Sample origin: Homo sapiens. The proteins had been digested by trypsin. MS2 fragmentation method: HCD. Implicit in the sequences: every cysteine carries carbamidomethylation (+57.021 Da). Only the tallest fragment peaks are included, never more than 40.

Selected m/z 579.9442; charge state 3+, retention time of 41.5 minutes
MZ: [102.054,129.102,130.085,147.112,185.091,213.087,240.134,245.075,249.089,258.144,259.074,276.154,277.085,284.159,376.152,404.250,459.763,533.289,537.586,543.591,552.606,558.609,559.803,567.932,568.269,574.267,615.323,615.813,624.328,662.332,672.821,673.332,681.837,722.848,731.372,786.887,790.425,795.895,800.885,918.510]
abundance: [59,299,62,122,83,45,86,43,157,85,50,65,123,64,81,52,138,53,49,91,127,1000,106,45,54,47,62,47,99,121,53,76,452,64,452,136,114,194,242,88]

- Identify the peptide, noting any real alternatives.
  M(ox)EVDEAEKKEEKEK
Confidence: 99%
Close rivals: none close

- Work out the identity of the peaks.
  {"102.054": "imm(E)", "129.102": "y1-H2O", "130.085": "y1-NH3", "147.112": "y1", "213.087": "b2-CH4SO", "245.075": "DE internal", "249.089": "a2", "258.144": "y2-H2O", "259.074": "b2-H2O", "276.154": "y2", "277.085": "b2", "376.152": "b3", "404.250": "y3", "459.763": "y7²⁺", "533.289": "y4", "558.609": "precursor-CH4SO³⁺", "559.803": "y9²⁺", "574.267": "precursor-NH3³⁺", "615.323": "y10-H2O²⁺", "615.813": "y10-NH3²⁺", "624.328": "y10²⁺", "662.332": "y5", "681.837": "y11²⁺", "731.372": "y12²⁺", "786.887": "y13-H2O²⁺", "790.425": "y6", "795.895": "y13²⁺"}

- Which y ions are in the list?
  y1, y2, y3, y4, y5, y6, y7, y9, y10, y11, y12 and y13.

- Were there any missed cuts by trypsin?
  The count is 3, after K8, K9 and K12.